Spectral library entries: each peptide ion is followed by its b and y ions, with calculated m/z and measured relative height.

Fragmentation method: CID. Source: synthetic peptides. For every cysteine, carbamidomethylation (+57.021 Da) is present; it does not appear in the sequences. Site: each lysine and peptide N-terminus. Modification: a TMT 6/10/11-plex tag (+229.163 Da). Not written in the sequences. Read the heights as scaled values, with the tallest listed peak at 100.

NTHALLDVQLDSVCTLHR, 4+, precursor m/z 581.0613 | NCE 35
175.119 8 y1
176.108 2 y4+++
229.452 6 y5+++
262.474 1 y6+++
291.664 51 b3++
312.178 14 y2
327.182 68 b4++
329.827 4 y8+++
343.674 17 y5++
344.213 12 b1
367.522 2 y9+++
383.724 47 b5++
393.208 6 y6++
410.208 3 y10+++
425.262 16 y3
436.724 25 y7++
440.266 26 b6++
443.231 6 y11+++
445.261 17 b2
494.237 18 y8++
497.780 100 b7++
519.268 10 y13+++
526.310 38 y4
547.314 66 b8++
550.779 18 y9++
556.963 51 y14+++
611.343 62 b9++
614.809 14 y10++
626.328 10 y16+++
653.357 18 b4
660.011 10 y17+++
664.343 43 y11++
667.885 29 b10++
686.340 77 y5
716.375 20 b17+++
721.856 90 y12++
725.399 26 b11++
766.441 13 b5
768.915 32 b12++
778.398 75 y13++
785.409 20 y6
818.449 4 b13++
834.941 53 y14++
870.459 29 y15++
872.441 16 y7
879.525 4 b6
898.464 2 b14++
948.988 2 b15++
987.468 14 y8
989.512 4 y17++
994.552 2 b7
1005.530 6 b16++
1093.620 3 b8
1100.552 6 y9
1228.610 1 y10

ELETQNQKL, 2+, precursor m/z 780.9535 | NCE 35
359.213 17 b1
472.297 13 b2
489.360 16 y2
601.339 34 b3
601.851 9 y8++
617.418 9 y3
702.387 21 b4
715.406 100 b8++
731.461 20 y4
830.446 11 b5
859.520 9 y5
944.489 11 b6
960.568 34 y6
1072.547 15 b7
1089.610 20 y7
1202.694 17 y8

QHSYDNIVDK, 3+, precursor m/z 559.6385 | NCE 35
248.147 1 b2++
291.664 2 b3++
373.195 1 b4++
376.276 16 y1
430.709 7 b5++
487.730 33 b6++
491.303 34 y2
495.288 3 b2
544.272 100 b7++
548.298 8 y7++
582.320 2 b3
590.371 51 y3
591.814 14 y8++
593.806 23 b8++
651.320 10 b9++
660.343 2 y9++
703.455 3 y4
745.383 2 b4
817.498 2 y5
860.410 2 b5
932.525 1 y6

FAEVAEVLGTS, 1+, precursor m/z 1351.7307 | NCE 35
448.276 4 b2
577.318 25 b3
676.351 23 y7
747.424 27 b5
775.420 1 y8
876.466 77 b6
975.535 100 b7
1088.619 85 b8
1145.640 35 b9
1246.688 49 b10

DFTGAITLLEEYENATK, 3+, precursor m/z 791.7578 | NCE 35
345.197 3 b1
376.276 79 y1
477.323 100 y2
477.758 29 y6++
548.361 32 y3
593.313 6 b3
606.801 3 y8++
650.335 3 b4
662.403 53 y4
663.343 15 y9++
719.885 12 y10++
721.372 18 b5
770.409 82 y11++
826.951 6 y12++
834.456 44 b6
890.980 3 y14++
935.504 26 b7
941.504 6 y15++
954.509 21 y6
1015.038 3 y16++
1048.588 47 b8
1083.552 9 y7
1161.672 29 b9
1212.595 6 y8
1290.714 15 b10
1419.757 12 b11

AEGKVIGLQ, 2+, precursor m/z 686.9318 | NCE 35
301.207 4 b1
422.768 7 b4++
430.250 12 b2
443.800 2 y6++
472.311 24 y7++
487.271 2 b3
529.334 33 y5
557.355 59 b7++
613.897 100 b8++
844.529 4 b4
886.592 2 y6
943.598 17 b5
1056.682 3 b6
1072.656 5 y8
1113.703 2 b7
1226.787 3 b8

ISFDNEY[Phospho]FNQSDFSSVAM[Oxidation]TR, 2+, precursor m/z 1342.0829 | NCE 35
423.202 2 y3
430.286 9 b2
494.239 12 y4
577.355 8 b3
593.308 4 y5
680.340 8 y6
692.382 100 b4
753.338 2 y13++
767.372 13 y7
806.425 12 b5
874.853 3 y14++
914.440 63 y8
935.467 20 b6
939.374 4 y15++
996.396 6 y16++
1029.467 17 y9
1053.909 7 y17++
1116.499 22 y10
1127.443 8 y18++
1170.959 9 y19++
1178.497 22 b7
1244.558 38 y11
1325.565 24 b8
1358.600 10 y12
1439.608 17 b9
1505.669 15 y13
1567.667 15 b10
1654.699 3 b11
1748.699 14 y14
1769.726 53 b12
1877.741 1 y15
1916.794 14 b13
1991.784 40 y16

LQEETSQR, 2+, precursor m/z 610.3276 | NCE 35
175.119 11 y1
246.132 4 y4++
303.178 6 y2
310.654 3 y5++
343.254 37 b1
375.175 5 y6++
390.210 9 y3
471.313 25 b2
491.257 82 y4
600.355 98 b3
620.300 40 y5
729.398 100 b4
749.342 21 y6
830.446 53 b5
877.401 48 y7
917.478 30 b6
1045.536 47 b7

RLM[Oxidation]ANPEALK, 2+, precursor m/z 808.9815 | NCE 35
376.276 50 y1
560.397 100 y3
786.492 100 y5
1057.566 50 b7

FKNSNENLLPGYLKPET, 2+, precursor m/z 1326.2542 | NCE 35
703.419 9 y4
734.497 2 b2
759.938 5 b9++
816.503 3 y5
848.539 3 b3
902.488 1 y14++
918.506 1 b12++
935.571 1 b4
975.048 2 b13++
979.566 3 y6
1036.588 3 y7
1049.614 4 b5
1133.640 49 y8
1138.139 3 y16++
1153.677 100 b14++
1178.657 7 b6
1202.204 2 b15++
1246.724 7 y9
1266.725 18 b16++
1292.700 7 b7
1359.808 2 y10
1405.784 19 b8
1473.851 3 y11
1518.868 58 b9
1672.942 2 b11
1836.006 4 b12
1949.090 7 b13